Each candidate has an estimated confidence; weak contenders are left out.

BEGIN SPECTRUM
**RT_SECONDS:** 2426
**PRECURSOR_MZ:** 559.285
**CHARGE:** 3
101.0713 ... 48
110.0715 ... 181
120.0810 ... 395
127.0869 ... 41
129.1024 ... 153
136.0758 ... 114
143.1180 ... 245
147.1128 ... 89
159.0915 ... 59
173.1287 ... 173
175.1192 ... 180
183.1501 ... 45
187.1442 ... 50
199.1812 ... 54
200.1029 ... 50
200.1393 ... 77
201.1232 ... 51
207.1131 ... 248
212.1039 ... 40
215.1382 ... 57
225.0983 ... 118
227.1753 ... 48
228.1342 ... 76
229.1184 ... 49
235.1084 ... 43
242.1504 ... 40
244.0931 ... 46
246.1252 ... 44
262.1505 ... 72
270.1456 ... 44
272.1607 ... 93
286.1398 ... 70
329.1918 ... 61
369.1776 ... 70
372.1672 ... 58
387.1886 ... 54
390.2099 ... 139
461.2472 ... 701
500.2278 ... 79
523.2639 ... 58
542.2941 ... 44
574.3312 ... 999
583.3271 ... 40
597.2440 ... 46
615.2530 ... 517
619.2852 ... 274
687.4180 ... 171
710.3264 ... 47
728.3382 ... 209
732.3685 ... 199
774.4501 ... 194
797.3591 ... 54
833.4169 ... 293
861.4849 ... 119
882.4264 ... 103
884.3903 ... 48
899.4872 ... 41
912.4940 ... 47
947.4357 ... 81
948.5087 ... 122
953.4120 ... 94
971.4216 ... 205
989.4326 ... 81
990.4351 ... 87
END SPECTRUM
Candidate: HSFQDLSSSILAQSR
P(correct): 0.99
Competing matches: none
Mods: none
Protein: Perilipin-3 (PLIN3, O60664)
Position in protein: 377-391
Observed mass: 1674.833 Da
Order not shown by the fragments: H1-S2
Annotated peaks:
* 175.12 = y1
* 262.15 = y2
* 390.21 = y3
* 461.25 = y4
* 574.33 = y5
* 687.42 = y6
* 774.45 = y7
* 861.48 = y8
* 948.51 = y9
* 225.10 = b2
* 372.17 = b3
* 500.23 = b4
* 615.25 = b5
* 728.34 = b6
* 989.43 = b9
* 597.24 = b5-H2O
* 710.33 = b6-H2O
* 797.36 = b7-H2O
* 884.39 = b8-H2O
* 971.42 = b9-H2O
* 173.13 = int. LS-CO
* 199.18 = int. IL-CO
* 200.10 = int. AQ
* 201.12 = int. LS
* 207.11 = int. SF-CO
* 227.18 = int. IL
* 229.12 = int. DL
* 235.11 = int. SF
* 244.09 = int. QD
* 101.07 = Imm-Q
* 110.07 = Imm-H
* 120.08 = Imm-F
* 990.44 = b9 isotope

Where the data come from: Sample source (organism): Homo sapiens. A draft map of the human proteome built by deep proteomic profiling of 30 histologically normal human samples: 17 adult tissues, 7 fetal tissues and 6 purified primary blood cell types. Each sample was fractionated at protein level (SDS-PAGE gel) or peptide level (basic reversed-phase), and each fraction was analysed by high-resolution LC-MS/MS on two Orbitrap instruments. Sample details: clinical group: histologically normal; time: adult; material: monocytes; extract: basic reversed-phase peptide fractionation; method: basic reversed-phase fractionation, LTQ Orbitrap Velos; fraction: 17. Ions fragmented via HCD.